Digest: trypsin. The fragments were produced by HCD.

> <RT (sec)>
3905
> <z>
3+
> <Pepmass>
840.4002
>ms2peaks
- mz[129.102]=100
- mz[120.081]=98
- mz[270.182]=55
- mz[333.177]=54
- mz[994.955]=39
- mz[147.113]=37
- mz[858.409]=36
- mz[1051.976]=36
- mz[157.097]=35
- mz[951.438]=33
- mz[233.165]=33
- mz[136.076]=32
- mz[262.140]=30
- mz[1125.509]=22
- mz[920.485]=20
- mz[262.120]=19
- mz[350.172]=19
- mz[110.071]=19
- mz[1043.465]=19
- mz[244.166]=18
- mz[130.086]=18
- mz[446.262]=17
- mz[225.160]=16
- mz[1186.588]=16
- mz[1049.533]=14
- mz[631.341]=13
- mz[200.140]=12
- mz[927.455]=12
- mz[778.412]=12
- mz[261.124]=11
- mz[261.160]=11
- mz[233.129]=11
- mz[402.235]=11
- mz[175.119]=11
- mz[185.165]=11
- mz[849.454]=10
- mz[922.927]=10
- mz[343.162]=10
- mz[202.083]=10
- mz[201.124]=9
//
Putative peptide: GVLFNSGEFN(-17.03)GLDHEAAFNAIADK (medium)
Neutral mass: 2518.179 Da
Fragment assignments: 110.07 immonium H | 120.08 immonium F | 129.10 a2 | 130.09 y1-NH3 | 147.11 y1 | 157.10 b2 | 202.08 int. NS | 233.17 int. LF-CO | 261.16 int. LF | 262.12 int. FN | 262.14 y2 | 270.18 b3 | 333.18 y3 | 446.26 y4 | 631.34 y6 | 778.41 y7 | 849.45 y8 | 858.41 y16 2+ | 920.49 y9 | 922.93 y17 2+ | 994.96 y19 2+ | 1043.47 y20-NH3 2+ | 1049.53 y10 | 1051.98 y20 2+ | 1125.51 y21 2+ | 1186.59 y11